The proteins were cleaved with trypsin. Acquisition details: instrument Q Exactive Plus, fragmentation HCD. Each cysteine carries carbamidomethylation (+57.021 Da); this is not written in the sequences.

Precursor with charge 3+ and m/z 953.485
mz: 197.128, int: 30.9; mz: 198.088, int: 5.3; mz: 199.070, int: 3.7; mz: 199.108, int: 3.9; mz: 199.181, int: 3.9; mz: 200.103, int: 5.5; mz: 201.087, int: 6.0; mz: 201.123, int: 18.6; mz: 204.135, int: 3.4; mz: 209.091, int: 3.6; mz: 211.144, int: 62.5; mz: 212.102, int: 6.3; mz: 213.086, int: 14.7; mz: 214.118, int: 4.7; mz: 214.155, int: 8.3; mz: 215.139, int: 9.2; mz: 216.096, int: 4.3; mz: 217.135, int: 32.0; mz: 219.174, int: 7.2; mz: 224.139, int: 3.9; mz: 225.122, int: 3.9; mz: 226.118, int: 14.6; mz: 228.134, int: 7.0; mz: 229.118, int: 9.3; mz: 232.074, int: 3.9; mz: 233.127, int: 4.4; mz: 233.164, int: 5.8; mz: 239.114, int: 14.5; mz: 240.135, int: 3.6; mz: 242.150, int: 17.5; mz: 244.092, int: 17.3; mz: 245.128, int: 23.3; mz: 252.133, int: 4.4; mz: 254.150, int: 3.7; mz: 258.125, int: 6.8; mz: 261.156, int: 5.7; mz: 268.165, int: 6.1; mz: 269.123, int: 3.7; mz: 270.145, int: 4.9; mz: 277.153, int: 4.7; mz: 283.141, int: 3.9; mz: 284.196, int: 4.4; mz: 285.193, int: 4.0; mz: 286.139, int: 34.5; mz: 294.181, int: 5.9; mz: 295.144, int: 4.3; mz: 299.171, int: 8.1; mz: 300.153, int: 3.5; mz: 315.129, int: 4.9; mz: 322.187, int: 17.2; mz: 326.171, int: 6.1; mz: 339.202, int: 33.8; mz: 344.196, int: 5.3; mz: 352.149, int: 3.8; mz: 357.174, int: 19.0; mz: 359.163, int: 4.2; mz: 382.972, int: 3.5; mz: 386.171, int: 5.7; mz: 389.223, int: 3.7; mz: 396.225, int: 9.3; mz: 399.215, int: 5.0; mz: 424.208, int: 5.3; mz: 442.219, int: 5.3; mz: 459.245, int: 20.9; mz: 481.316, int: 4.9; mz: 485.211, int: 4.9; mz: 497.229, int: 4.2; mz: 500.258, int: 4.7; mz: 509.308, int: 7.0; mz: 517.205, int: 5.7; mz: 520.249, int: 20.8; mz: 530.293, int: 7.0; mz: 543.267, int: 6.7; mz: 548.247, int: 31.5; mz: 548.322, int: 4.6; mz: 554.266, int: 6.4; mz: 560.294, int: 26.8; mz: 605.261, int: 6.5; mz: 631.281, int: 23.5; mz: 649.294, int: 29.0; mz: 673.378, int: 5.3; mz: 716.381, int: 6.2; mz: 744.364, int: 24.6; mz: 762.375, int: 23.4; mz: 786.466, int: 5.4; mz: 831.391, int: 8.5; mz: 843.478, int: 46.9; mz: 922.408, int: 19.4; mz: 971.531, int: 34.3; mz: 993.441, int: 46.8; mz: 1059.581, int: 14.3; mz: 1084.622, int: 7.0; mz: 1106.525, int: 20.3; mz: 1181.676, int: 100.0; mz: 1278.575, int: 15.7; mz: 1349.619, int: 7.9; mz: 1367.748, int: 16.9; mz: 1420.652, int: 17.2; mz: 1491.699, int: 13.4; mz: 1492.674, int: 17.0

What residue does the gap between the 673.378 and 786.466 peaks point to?
The separation is 113.088, consistent with leucine or isoleucine (L/I) at residue mass 113.084.

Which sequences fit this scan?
{"(-17.03)-QIEGHTICALGDAAAWPIQGLITHFR": "99%"}

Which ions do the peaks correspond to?
- y2, 322.19
- y3, 459.25
- y4, 560.29
- y5, 673.38
- y6, 786.47
- y7, 843.48
- y8, 971.53
- y9, 1084.62
- y10, 1181.68
- y11, 1367.75
- b2, 225.12
- b5, 548.25
- b6, 649.29
- b7, 762.38
- b8, 922.41
- b9, 993.44
- b9^2, 497.23
- b10, 1106.53
- b12, 1278.58
- b13, 1349.62
- b14, 1420.65
- b15, 1491.70
- y3-17, 442.22
- y4-17, 543.27
- b6-18, 631.28
- b7-18, 744.36
- a2, 197.13
- a3, 326.17
- a5, 520.25
- internal PI, 211.14
- internal AAA, 214.12
- internal IQ-28, 214.16
- internal TI, 215.14
- internal CA, 232.07
- internal HT, 239.11
- internal IQ, 242.15
- internal GDA, 244.09
- internal AW, 258.13
- internal GLI, 284.20
- internal LGD, 286.14
- internal IQG, 299.17
- internal IEG, 300.15
- internal GDAA, 315.13
- internal PIQ, 339.20
- internal ALGD, 357.17
- internal PIQG, 396.23
- internal PIQGL, 509.31

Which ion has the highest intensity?
The ion at m/z 1181.676 is y10, corresponding to the last 10 residues (PIQGLITHFR), charge 1+.

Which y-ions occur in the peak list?
y2, y3, y4, y5, y6, y7, y8, y9, y10 and y11.